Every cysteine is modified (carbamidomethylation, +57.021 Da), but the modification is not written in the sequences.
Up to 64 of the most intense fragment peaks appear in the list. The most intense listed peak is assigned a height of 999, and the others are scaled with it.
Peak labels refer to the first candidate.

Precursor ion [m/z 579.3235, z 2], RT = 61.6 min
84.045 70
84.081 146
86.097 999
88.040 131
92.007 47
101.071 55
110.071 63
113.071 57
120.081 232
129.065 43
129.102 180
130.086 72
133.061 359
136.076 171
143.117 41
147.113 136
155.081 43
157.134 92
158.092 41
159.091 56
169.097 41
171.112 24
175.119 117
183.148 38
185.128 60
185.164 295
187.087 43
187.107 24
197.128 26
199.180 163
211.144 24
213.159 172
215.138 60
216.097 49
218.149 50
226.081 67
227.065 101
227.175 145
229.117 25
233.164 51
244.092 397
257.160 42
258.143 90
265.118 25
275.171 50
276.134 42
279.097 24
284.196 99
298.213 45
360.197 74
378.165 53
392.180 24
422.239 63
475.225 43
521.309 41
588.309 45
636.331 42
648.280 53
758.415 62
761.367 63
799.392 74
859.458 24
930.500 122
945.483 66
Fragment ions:
- 147.113: y1 +K
- 218.149: y2 +A
- 648.280: y6
- 761.367: y7 +L
- 945.483: y9 +AL
- 213.159: b2 +VL
- 284.196: b3 +A
- 129.102: y1-H2O
- 130.086: y1-NH3
- 185.164: a2
- 298.213: internal LAL
- 84.045: immonium E-H2O
- 84.081: immonium K-NH3
- 86.097: immonium L/I
- 88.040: immonium D
Leading candidate: VLALLDDAEAK
How sure: very strong
Mods: none
Formula: C51H88N12O18
Error: -1.3 ppm
Bonds covered: 6 of 10
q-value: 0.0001
Taxon: Phaeocystis antarctica
Observed mass: 1156.632 Da
Order not shown by the fragments: V1-L2, D6-E9
Likely co-fragmented peptide: DQIYDVFQK/2 at m/z 578.29, with b2 244.092, y2 275.171, y3 422.239, y4 521.309, y5 636.331, y6 799.392

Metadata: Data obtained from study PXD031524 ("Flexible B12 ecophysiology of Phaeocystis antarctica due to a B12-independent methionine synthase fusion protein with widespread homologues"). The sample under study is from Phaeocystis antarctica. The peptides result from digestion with trypsin. Measurements were performed with Q Exactive as the instrument.